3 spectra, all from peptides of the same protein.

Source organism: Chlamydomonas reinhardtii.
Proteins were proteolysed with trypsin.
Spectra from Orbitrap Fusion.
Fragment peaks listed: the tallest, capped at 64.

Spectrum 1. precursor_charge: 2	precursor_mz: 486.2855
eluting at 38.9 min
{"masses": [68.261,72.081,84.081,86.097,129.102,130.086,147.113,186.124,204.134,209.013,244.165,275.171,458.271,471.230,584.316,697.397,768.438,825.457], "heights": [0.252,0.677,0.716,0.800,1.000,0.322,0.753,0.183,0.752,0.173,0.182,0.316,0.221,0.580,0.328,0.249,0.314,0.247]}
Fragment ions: 147.113 y1 +K; 204.134 y2 +G; 275.171 y3 +A; 471.230 b4; 584.316 b5 +I; 697.397 b6 +L; 768.438 b7 +A; 825.457 b8 +G; 129.102 y1-18; 130.086 y1-17; 186.124 y2-18; 84.081 K-17 immonium; 86.097 L/I immonium
Call: ARQDILAGK
How sure: 0.99

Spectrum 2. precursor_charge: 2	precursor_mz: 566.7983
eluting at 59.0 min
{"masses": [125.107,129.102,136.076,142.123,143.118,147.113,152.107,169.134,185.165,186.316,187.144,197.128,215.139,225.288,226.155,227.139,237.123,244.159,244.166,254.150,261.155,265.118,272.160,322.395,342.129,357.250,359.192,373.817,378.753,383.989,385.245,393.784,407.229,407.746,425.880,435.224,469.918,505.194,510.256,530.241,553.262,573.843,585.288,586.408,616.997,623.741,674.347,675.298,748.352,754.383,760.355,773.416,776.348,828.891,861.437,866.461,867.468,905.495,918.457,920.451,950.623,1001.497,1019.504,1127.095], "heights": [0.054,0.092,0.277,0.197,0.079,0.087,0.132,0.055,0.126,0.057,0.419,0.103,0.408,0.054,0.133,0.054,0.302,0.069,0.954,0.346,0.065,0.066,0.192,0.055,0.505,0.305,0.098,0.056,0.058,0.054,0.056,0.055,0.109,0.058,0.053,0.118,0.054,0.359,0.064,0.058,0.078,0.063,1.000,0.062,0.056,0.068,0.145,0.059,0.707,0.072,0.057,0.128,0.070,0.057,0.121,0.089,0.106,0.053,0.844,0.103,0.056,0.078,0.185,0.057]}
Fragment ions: 147.113 y1 +K; 244.166 y2 +P; 359.192 y3 +D; 585.288 y5 +PE; 748.352 y6 +Y; 861.437 y7 +L; 918.457 y8 +G; 1019.504 y9 +T; 510.256 y9^2; 215.139 b2 +LT; 272.160 b3 +G; 385.245 b4 +L; 129.102 y1-18; 226.155 y2-18; 227.139 y2-17; 1001.497 y9-18; 197.128 b2-18; 254.150 b3-18; 187.144 a2; 357.250 a4; 342.129 PED internal; 435.224 TGLY internal; 505.194 YPED internal; 136.076 Y immonium
Call: LTGLYPEDPK
How sure: 0.99

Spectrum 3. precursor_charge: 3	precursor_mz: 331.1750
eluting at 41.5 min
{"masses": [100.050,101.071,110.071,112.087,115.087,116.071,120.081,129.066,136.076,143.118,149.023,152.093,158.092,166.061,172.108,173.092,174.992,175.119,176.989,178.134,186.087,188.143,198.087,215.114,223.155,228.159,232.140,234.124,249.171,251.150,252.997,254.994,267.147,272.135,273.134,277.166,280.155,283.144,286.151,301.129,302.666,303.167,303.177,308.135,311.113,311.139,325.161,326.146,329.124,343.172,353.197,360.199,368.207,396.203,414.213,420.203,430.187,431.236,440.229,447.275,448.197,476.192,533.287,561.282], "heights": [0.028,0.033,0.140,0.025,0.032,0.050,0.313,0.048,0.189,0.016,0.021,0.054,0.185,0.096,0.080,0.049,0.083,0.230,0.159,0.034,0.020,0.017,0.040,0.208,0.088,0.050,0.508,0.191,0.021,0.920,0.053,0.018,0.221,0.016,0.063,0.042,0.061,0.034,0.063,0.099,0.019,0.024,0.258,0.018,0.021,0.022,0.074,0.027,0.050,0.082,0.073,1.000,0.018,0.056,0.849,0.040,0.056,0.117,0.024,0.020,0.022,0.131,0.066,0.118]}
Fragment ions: 175.119 y1 +R; 232.140 y2 +G; 303.177 y3 +A; 152.093 y3^2; 360.199 y4 +G; 431.236 y5 +A; 251.150 b2 +LH; 414.213 b3 +Y; 561.282 b4 +F; 158.092 y1-17; 215.114 y2-17; 286.151 y3-17; 343.172 y4-17; 396.203 b3-18; 223.155 a2; 533.287 a4; 101.071 AG-28 internal; 129.066 AG internal; 186.087 GAG internal; 273.134 HY-28 internal; 283.144 YF-28 internal; 301.129 HY internal; 311.139 YF internal; 448.197 HYF internal; 110.071 H immonium; 112.087 R-17 immonium; 120.081 F immonium; 136.076 Y immonium
Call: LHYFAGAGR
How sure: 0.99

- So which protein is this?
  Uncharacterized protein (CHLRE_16g682725v5, A8JBB4).

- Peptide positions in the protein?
  LHYFAGAGR (5-13), LTGLYPEDPK (74-83), ARQDILAGK (116-124).

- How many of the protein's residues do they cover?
  Sequence coverage is 13% (28 of 217 residues).